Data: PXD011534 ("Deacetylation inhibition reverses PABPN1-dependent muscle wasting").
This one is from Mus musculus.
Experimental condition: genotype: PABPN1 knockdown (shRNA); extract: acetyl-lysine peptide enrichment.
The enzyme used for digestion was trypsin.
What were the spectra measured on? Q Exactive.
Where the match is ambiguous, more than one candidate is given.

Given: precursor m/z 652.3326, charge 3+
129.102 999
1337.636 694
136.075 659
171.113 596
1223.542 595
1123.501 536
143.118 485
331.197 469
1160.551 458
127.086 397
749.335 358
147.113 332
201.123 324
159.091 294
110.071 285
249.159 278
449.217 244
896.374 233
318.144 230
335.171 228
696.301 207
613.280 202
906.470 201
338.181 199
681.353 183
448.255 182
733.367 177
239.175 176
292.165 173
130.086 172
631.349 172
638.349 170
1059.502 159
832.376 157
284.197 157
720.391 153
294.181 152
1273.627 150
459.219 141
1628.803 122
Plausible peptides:
  VAIYK[Acetyl]LTGAVM[Oxidation]HYGNMK selected as M+1, probability 0.99
Mods: acetylation on K5 and oxidation on M11
Formula: C88H140N22O24S2
Share of listed intensity explained: 55%
Bonds covered: 8 of 16
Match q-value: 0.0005
Observed mass: 1953.976 Da (M+1 peak)
Order taken from the database: V1-A2, Y4-K5, L6-T7, G8-V10, H12-Y13, G14-M16
Explained peaks: y1 +K = 147.113; y4 +GNM = 449.217; y6 +HY = 749.335; y7 +M[Oxidation] = 896.374; y10 +GAV = 1123.501; y12 +LT = 1337.636; b2 +VA = 171.113; b3 +I = 284.197; y1-H2O = 129.102; y1-NH3 = 130.086; y7-CH4SO = 832.376; y10-CH4SO = 1059.502; y11-CH4SO = 1160.551; y12-CH4SO = 1273.627; a2 = 143.118; imm H = 110.071; imm Y = 136.075